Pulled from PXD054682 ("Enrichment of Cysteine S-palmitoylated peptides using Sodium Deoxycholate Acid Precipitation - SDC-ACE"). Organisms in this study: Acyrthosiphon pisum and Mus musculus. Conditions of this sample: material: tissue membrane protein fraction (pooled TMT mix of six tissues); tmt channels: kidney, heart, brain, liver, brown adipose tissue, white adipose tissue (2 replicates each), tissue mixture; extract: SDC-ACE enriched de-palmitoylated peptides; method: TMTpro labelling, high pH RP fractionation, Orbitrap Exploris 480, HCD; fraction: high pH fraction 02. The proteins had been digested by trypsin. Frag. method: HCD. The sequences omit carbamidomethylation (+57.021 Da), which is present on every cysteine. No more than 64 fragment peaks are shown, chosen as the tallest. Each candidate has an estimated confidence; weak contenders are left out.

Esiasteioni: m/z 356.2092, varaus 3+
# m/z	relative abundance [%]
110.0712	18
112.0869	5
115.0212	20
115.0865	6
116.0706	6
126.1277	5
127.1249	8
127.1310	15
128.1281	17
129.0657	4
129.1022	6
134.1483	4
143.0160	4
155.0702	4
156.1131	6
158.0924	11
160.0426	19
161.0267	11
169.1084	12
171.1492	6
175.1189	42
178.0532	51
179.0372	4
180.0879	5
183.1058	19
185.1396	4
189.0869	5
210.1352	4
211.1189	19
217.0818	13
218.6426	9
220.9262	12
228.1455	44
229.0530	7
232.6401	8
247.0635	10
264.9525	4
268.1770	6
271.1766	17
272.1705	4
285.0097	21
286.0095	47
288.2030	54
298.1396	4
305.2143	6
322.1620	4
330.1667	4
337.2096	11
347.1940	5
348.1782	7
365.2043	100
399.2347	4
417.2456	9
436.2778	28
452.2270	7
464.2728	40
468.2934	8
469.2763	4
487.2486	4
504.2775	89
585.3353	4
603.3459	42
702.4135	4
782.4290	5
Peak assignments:
y1	175.1189
y2	288.2030
y3	417.2456
y4	504.2775
y5	603.3459
y6	702.4135
b2	228.1455
b3	365.2043
b3++	183.1058
b4	464.2728
b4++	232.6401
y1-NH3	158.0924
y2-NH3	271.1766
y3-H2O	399.2347
y4-NH3	487.2486
y5-H2O	585.3353
b2-H2O	210.1352
b2-NH3	211.1189
b3-H2O	347.1940
b3-NH3	348.1782
a3	337.2096
a4	436.2778
int SE-CO	189.0869
int SE	217.0818
int SEI	330.1667
imm H	110.0712
imm R-NH3	112.0869
Ranking:
* ARHVVSEIR - confident
Modifications: none | Formula: C45H79N17O13 | Calculated monoisotopic mass: 1065.6043 Da | Error: +1.4 ppm | Matched intensity: 62% | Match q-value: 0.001 | Organism: Mus musculus | Observed mass: 1065.606 Da | Residues whose order the peaks leave open: A1-R2